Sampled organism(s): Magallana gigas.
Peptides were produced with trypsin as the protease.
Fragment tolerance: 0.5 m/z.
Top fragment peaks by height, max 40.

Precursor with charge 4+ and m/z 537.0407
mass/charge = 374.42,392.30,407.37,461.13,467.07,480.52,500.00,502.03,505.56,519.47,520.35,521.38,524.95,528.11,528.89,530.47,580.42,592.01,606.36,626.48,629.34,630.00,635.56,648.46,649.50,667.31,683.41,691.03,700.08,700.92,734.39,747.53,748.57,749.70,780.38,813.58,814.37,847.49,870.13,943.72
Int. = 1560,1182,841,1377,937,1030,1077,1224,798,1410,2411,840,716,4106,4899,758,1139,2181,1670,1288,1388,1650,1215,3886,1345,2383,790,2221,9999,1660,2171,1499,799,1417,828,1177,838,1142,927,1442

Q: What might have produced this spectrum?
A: KALPGKEDVEDSEVQIFIK
Estimated probability: 0.99

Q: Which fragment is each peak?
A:
y6^2: 374.42
b4-18: 392.30
y3: 407.37
y4: 520.35
y4+i: 521.38
b11^2: 592.01
b12-18^2: 626.48
b12^2: 635.56
y5: 648.46
y5+i: 649.50
b13-18^2: 691.03
b13^2: 700.08
y6: 747.53
y6+i: 748.57
b14^2: 749.70
b15^2: 813.58
b16^2: 870.13
b17^2: 943.72